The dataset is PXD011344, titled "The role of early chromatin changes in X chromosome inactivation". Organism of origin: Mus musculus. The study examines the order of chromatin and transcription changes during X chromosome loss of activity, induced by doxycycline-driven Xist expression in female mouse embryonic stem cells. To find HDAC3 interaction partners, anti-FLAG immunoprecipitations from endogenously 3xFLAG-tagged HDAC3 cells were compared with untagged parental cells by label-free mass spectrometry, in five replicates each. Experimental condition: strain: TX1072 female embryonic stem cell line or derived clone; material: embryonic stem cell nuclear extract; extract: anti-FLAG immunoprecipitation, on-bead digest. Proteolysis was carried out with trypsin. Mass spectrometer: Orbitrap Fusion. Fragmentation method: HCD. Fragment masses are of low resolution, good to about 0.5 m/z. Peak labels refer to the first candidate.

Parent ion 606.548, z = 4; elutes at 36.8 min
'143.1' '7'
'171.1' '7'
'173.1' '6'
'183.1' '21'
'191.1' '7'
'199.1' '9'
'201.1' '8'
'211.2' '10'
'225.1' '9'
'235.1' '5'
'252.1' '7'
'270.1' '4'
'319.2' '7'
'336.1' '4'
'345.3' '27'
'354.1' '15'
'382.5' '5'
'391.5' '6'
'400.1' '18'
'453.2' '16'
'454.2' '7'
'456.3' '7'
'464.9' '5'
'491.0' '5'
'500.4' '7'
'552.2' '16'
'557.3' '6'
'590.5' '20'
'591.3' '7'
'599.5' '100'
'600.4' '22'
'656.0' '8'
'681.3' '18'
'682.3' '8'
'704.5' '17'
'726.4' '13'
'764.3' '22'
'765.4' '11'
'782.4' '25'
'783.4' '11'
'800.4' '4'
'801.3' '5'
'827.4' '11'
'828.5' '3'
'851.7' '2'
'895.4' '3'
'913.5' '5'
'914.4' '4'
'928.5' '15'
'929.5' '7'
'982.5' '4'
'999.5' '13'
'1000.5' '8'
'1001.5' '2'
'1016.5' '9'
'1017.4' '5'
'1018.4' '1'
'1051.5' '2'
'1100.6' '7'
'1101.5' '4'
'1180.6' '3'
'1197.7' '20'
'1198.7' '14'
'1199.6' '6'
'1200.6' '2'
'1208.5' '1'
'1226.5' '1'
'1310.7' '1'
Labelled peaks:
- 319.2: y3
- 456.3: y4
- 726.4: y7
- 827.4: y8
- 928.5: y9
- 464.9: y9^2
- 999.5: y10
- 500.4: y10^2
- 1100.6: y11
- 1197.7: y12
- 599.5: y12^2
- 400.1: y12^3
- 1310.7: y13
- 656.0: y13^2
- 704.5: y14^2
- 225.1: b2
- 354.1: b3
- 453.2: b4
- 552.2: b5
- 681.3: b6
- 782.4: b7
- 913.5: b8
- 1016.5: b9
- 557.3: b10^2
- 1226.5: b11
- 201.1: y2-17
- 982.5: y10-17
- 1180.6: y12-17
- 590.5: y12-18^2
- 336.1: b3-18
- 764.3: b7-18
- 895.4: b8-18
- 454.2: b4 iso1
- 682.3: b6 iso1
- 765.4: b7-18 iso1
- 783.4: b7 iso1
- 828.5: y8 iso1
- 914.4: b8 iso1
- 929.5: y9 iso1
- 1000.5: y10 iso1
- 1017.4: b9 iso1
- 1101.5: y11 iso1
- 1198.7: y12 iso1
Hits:
1. SHEVVETMCPLPTATTGNVHTAK (0.99)
Formula: C102H167N29O35S2 | Calculated mass: 2422.1621 Da | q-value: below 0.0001 | Order not fixed by the main ion series: S1-H2, G17-V19, T21-K23